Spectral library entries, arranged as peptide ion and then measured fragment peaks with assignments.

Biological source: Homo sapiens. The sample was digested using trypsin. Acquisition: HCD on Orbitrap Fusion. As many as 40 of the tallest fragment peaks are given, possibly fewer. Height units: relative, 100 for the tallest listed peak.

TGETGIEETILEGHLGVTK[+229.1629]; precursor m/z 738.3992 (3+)
* 791.378,100
* 904.461,57
* 376.275,35 y1
* 212.103,33
* 633.413,28 y4
* 985.498,28
* 683.374,26
* 173.456,21
* 871.454,21
* 523.344,20
* 230.170,20 tag ion
* 464.270,18
* 746.498,17 y5
* 784.423,17
* 1115.556,16
* 940.579,16 y7
* 827.963,15 y13²⁺
* 159.076,13 b2
* 477.323,12 y2
* 110.071,12 H immonium
* 1069.622,11 y8
* 248.180,10
* 288.119,10 b3
* 913.019,9 y15²⁺
* 1182.706,8 y9
* 591.856,8 y9²⁺
* 964.041,8
* 576.393,7 y3
* 968.470,7
* 325.186,7
* 393.233,7
* 676.353,6
* 439.229,6
* 136.076,6
* 698.922,6 y11²⁺
* 883.554,6 y6
* 102.055,6 E immonium
* 790.373,5
* 184.108,5
* 159.092,5
Probability correct: 99%